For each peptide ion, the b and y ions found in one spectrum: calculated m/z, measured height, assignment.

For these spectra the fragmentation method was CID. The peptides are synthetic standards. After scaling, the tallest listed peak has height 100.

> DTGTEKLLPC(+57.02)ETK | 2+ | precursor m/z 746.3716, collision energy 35
<peaks>
248.160 | 5.82 = y(2)
274.103 | 0.93 = b(3)
316.648 | 1.67 = b(6)²⁺
373.190 | 3.23 = b(7)²⁺
374.189 | 1.55 = y(6)²⁺
375.151 | 4.14 = b(4)
377.203 | 3.74 = y(3)
478.258 | 2.54 = b(9)²⁺
504.194 | 9.12 = b(5)
537.234 | 9.58 = y(4)
558.274 | 2.13 = b(10)²⁺
559.300 | 4.51 = y(9)²⁺
609.824 | 5.94 = y(10)²⁺
622.795 | 6.29 = b(11)²⁺
632.289 | 11.26 = b(6)
634.286 | 100.00 = y(5)
638.334 | 16.52 = y(11)²⁺
673.319 | 11.93 = b(12)²⁺
688.858 | 93.60 = y(12)²⁺
858.457 | 51.12 = b(8)
860.455 | 40.36 = y(7)
955.509 | 3.00 = b(9)
988.550 | 15.88 = y(8)
1115.540 | 1.64 = b(10)
1117.592 | 8.07 = y(9)
1218.640 | 2.13 = y(10)
1244.583 | 11.62 = b(11)
1275.661 | 0.70 = y(11)
1345.630 | 1.51 = b(12)
1376.709 | 1.13 = y(12)
</peaks>

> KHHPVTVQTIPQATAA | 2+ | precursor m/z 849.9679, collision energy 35
<peaks>
262.140 | 0.24 = y(3)
266.161 | 1.71 = b(2)
333.177 | 0.36 = y(4)
403.220 | 4.38 = b(3)
461.235 | 0.40 = y(5)
464.262 | 0.14 = b(8)²⁺
500.273 | 0.28 = b(4)
514.785 | 0.42 = b(9)²⁺
558.288 | 54.93 = y(6)
571.327 | 1.58 = b(10)²⁺
599.341 | 3.65 = b(5)
619.854 | 0.69 = b(11)²⁺
671.372 | 3.85 = y(7)
683.883 | 6.18 = b(12)²⁺
700.389 | 1.81 = b(6)
717.391 | 0.44 = y(14)²⁺
719.402 | 17.63 = b(13)²⁺
769.926 | 24.87 = b(14)²⁺
772.420 | 1.66 = y(8)
785.920 | 2.92 = y(15)²⁺
799.457 | 9.65 = b(7)
805.444 | 44.51 = b(15)²⁺
900.479 | 4.18 = y(9)
927.516 | 4.50 = b(8)
999.547 | 1.01 = y(10)
1028.564 | 3.44 = b(9)
1100.595 | 1.22 = y(11)
1141.648 | 100.00 = b(10)
1199.663 | 0.29 = y(12)
1238.700 | 1.13 = b(11)
1296.716 | 6.78 = y(13)
1366.759 | 1.44 = b(12)
1433.775 | 6.81 = y(14)
1437.796 | 0.66 = b(13)
1570.834 | 0.27 = y(15)
</peaks>

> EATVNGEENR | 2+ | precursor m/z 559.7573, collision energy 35
<peaks>
175.119 | 2.97 = y(1)
201.087 | 11.75 = b(2)
289.162 | 10.06 = y(2)
302.135 | 12.19 = b(3)
302.638 | 1.34 = y(5)²⁺
401.203 | 31.69 = b(4)
418.204 | 15.80 = y(3)
495.236 | 11.93 = y(9)²⁺
515.246 | 19.43 = b(5)
547.247 | 13.38 = y(4)
572.267 | 1.07 = b(6)
604.269 | 31.18 = y(5)
701.310 | 37.99 = b(7)
718.311 | 100.00 = y(6)
817.380 | 8.48 = y(7)
830.353 | 4.11 = b(8)
918.428 | 4.50 = y(8)
989.465 | 2.27 = y(9)
</peaks>

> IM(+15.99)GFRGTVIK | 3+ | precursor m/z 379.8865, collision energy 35
<peaks>
147.113 | 5.64 = y(1)
180.136 | 31.62 = y(3)²⁺
259.171 | 0.04 = y(5)²⁺
260.197 | 1.19 = y(2)
261.127 | 5.33 = b(2)
311.163 | 1.76 = b(5)²⁺
318.148 | 0.43 = b(3)
337.221 | 1.16 = y(6)²⁺
339.673 | 0.21 = b(6)²⁺
390.197 | 0.80 = b(7)²⁺
410.756 | 1.96 = y(7)²⁺
439.266 | 100.00 = y(8)²⁺
439.731 | 60.99 = b(8)²⁺
460.313 | 0.29 = y(4)
465.217 | 0.68 = b(4)
496.273 | 3.44 = b(9)²⁺
512.784 | 89.65 = y(9)²⁺
517.334 | 1.52 = y(5)
621.318 | 0.25 = b(5)
673.436 | 0.11 = y(6)
678.339 | 0.05 = b(6)
779.387 | 0.49 = b(7)
878.455 | 8.62 = b(8)
</peaks>

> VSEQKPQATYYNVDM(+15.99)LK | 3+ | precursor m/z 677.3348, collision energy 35
<peaks>
204.120 | 0.27 = y(3)²⁺
260.197 | 2.49 = y(2)
311.167 | 1.22 = y(5)²⁺
316.150 | 3.87 = b(3)
335.182 | 0.28 = b(6)²⁺
368.189 | 3.36 = y(6)²⁺
399.211 | 2.44 = b(7)²⁺
407.232 | 7.28 = y(3)
434.730 | 4.45 = b(8)²⁺
444.209 | 11.98 = b(4)
449.721 | 16.21 = y(7)²⁺
485.254 | 10.99 = b(9)²⁺
522.259 | 44.38 = y(4)
531.252 | 17.99 = y(8)²⁺
566.785 | 29.93 = b(10)²⁺
572.304 | 14.21 = b(5)
581.776 | 9.46 = y(9)²⁺
617.295 | 4.38 = y(10)²⁺
621.328 | 35.33 = y(5)
648.317 | 22.25 = b(11)²⁺
669.357 | 12.46 = b(6)
705.338 | 9.67 = b(12)²⁺
729.850 | 9.96 = y(12)²⁺
735.371 | 70.75 = y(6)
754.873 | 29.37 = b(13)²⁺
793.898 | 22.80 = y(13)²⁺
797.415 | 5.52 = b(7)
812.386 | 9.09 = b(14)²⁺
857.927 | 30.76 = y(14)²⁺
868.452 | 11.90 = b(8)
885.904 | 4.72 = b(15)²⁺
898.434 | 90.04 = y(7)
922.448 | 100.00 = y(15)²⁺
965.964 | 85.16 = y(16)²⁺
969.500 | 14.01 = b(9)
1061.497 | 23.75 = y(8)
1132.563 | 10.59 = b(10)
1162.545 | 5.00 = y(9)
1233.582 | 1.54 = y(10)
1295.627 | 1.58 = b(11)
1409.670 | 0.06 = b(12)
1458.693 | 0.94 = y(12)
1508.738 | 0.15 = b(13)
</peaks>

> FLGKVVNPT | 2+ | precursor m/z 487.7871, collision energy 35
<peaks>
217.118 | 48.46 = y(2)
261.160 | 32.96 = b(2)
273.176 | 0.21 = b(5)²⁺
318.181 | 7.81 = b(3)
329.200 | 0.49 = y(6)²⁺
331.161 | 33.96 = y(3)
379.732 | 2.26 = b(7)²⁺
414.253 | 5.23 = y(8)²⁺
428.258 | 16.53 = b(8)²⁺
430.230 | 4.43 = y(4)
446.276 | 3.07 = b(4)
529.298 | 1.84 = y(5)
545.345 | 4.33 = b(5)
644.413 | 48.24 = b(6)
657.393 | 3.68 = y(6)
714.414 | 100.00 = y(7)
758.456 | 70.65 = b(7)
827.499 | 3.08 = y(8)
855.509 | 1.49 = b(8)
</peaks>

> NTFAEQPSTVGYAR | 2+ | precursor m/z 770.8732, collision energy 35
<peaks>
216.098 | 0.28 = b(2)
246.156 | 1.82 = y(2)
363.166 | 5.86 = b(3)
377.198 | 0.09 = y(7)²⁺
409.219 | 1.77 = y(3)
425.725 | 0.31 = y(8)²⁺
434.203 | 6.36 = b(4)
466.241 | 17.43 = y(4)
489.754 | 0.28 = y(9)²⁺
554.275 | 0.74 = y(10)²⁺
563.246 | 10.31 = b(5)
565.309 | 4.97 = y(5)
589.794 | 0.18 = y(11)²⁺
663.328 | 17.60 = y(12)²⁺
666.357 | 2.73 = y(6)
691.305 | 25.32 = b(6)
713.852 | 2.65 = y(13)²⁺
753.389 | 10.08 = y(7)
788.357 | 0.88 = b(7)
850.442 | 100.00 = y(8)
875.389 | 0.84 = b(8)
976.437 | 1.49 = b(9)
978.500 | 25.46 = y(9)
1075.505 | 6.79 = b(10)
1107.543 | 15.97 = y(10)
1132.527 | 1.29 = b(11)
1178.580 | 13.70 = y(11)
1295.590 | 3.06 = b(12)
1325.648 | 3.49 = y(12)
1366.627 | 1.67 = b(13)
1426.696 | 0.03 = y(13)
</peaks>

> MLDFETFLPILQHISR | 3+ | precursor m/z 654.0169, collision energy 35
<peaks>
188.121 | 0.01 = y(3)²⁺
245.132 | 11.03 = b(2)
256.651 | 0.22 = y(4)²⁺
262.151 | 1.02 = y(2)
320.680 | 0.10 = y(5)²⁺
360.159 | 10.85 = b(3)
375.235 | 1.28 = y(3)
377.222 | 0.95 = y(6)²⁺
433.764 | 0.64 = y(7)²⁺
507.227 | 3.93 = b(4)
512.294 | 3.00 = y(4)
612.367 | 8.80 = y(10)²⁺
636.270 | 8.48 = b(5)
640.353 | 4.13 = y(5)
662.890 | 11.77 = y(11)²⁺
727.412 | 17.15 = y(12)²⁺
737.317 | 3.59 = b(6)
753.437 | 6.99 = y(6)
800.946 | 21.23 = y(13)²⁺
849.950 | 13.12 = b(14)²⁺
858.459 | 100.00 = y(14)²⁺
866.521 | 3.26 = y(7)
884.386 | 3.12 = b(7)
893.466 | 0.22 = b(15)²⁺
915.001 | 17.94 = y(15)²⁺
963.573 | 18.23 = y(8)
997.470 | 2.99 = b(8)
1076.657 | 2.81 = y(9)
1094.523 | 0.87 = b(9)
1207.607 | 0.55 = b(10)
1223.726 | 0.57 = y(10)
1320.691 | 0.04 = b(11)
1324.774 | 0.23 = y(11)
1448.749 | 0.05 = b(12)
1453.816 | 0.02 = y(12)
1585.808 | 0.01 = b(13)
</peaks>